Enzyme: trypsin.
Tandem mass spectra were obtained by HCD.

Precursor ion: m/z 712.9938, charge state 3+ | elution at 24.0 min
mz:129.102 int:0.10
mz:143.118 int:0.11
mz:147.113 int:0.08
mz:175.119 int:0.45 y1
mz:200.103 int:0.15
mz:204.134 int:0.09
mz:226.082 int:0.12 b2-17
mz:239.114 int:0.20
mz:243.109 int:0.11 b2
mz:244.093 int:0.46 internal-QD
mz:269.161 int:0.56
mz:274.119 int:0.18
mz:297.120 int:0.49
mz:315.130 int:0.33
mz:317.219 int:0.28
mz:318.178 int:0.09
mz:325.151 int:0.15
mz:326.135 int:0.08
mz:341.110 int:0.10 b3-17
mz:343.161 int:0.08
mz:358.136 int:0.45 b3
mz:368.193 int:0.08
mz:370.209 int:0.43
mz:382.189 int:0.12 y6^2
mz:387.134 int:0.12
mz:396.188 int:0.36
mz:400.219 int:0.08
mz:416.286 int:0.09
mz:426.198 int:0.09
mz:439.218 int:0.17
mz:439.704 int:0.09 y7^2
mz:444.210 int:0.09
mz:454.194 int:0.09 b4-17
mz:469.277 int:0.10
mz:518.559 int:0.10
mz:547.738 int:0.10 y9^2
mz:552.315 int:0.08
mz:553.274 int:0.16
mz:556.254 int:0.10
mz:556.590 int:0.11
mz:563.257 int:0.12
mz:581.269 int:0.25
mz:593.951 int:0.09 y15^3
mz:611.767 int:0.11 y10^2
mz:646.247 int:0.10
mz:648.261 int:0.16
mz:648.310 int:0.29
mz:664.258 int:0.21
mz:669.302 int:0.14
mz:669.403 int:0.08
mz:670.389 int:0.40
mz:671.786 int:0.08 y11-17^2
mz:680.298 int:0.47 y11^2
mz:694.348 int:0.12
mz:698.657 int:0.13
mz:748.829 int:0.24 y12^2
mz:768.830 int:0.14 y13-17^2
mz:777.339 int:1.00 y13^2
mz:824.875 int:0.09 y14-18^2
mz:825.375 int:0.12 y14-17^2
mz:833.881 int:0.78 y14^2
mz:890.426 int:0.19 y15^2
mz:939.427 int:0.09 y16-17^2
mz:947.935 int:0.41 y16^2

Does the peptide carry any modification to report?
Yep: carbamylation on the N-terminus.

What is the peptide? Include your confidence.
[Carbamyl]-AQDIIGHHQSEDRETSDR
Posterior probability: 99%